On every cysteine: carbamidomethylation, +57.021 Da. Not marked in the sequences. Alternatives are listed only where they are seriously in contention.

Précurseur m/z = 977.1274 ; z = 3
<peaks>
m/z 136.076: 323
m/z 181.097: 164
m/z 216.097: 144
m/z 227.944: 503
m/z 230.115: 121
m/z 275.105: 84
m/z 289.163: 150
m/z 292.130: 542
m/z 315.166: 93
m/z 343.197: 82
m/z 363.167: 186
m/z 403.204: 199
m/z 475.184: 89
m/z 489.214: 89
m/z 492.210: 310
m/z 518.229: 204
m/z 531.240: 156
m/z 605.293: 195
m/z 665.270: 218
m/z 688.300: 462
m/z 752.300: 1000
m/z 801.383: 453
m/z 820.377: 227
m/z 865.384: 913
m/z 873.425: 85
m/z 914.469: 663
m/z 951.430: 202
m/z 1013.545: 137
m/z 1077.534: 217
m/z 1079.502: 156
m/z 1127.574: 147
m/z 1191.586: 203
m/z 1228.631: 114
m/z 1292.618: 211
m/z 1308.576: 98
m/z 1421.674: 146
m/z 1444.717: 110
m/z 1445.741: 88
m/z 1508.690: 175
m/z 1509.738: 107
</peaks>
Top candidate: YQAELSQMQTQISETNVILSM(ox)DNNR, 99%
Theoretical neutral mass: 2928.3593 Da; Error: +0.4 ppm; Neutral mass: 2928.360 Da; Stretches of unproven order: Y1-Q2, S6-Q7, T10-Q11, V17-I18, N24-R25
Fragment annotation:
mz,ion
289.163,y2
403.204,y3
518.229,y4
665.270,y5
752.300,y6
865.384,y7
1077.534,y9
1191.586,y10
1292.618,y11
292.130,b2
363.167,b3
492.210,b4
605.293,b5
820.377,b7
951.430,b8
1079.502,b9
1308.576,b11
1421.674,b12
1508.690,b13
688.300,y6-CH4SO
801.383,y7-CH4SO
914.469,y8-CH4SO
1013.545,y9-CH4SO
1127.574,y10-CH4SO
1228.631,y11-CH4SO
275.105,b2-NH3
475.184,b4-NH3
216.097,int SQ
230.115,int QT
315.166,int TNV
343.197,int TQI
489.214,int QMQT
136.076,Imm-Y

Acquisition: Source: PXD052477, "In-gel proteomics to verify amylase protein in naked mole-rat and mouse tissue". Organisms in this study: Mus musculus and Heterocephalus glaber. The study asks how naked mole-rat hearts handle glycogen under anoxia and whether amylase protein is present in naked mole-rat and mouse organs. Heart, liver and brain homogenates from both species were separated by SDS-PAGE, and bands in the expected amylase size ranges were excised and analysed by proteomics to verify amylase. Conditions of this sample: extract: in-gel tryptic digest. The proteins had been digested by trypsin. The mass spectrometer used was Orbitrap Exploris 480, with HCD as the fragmentation method.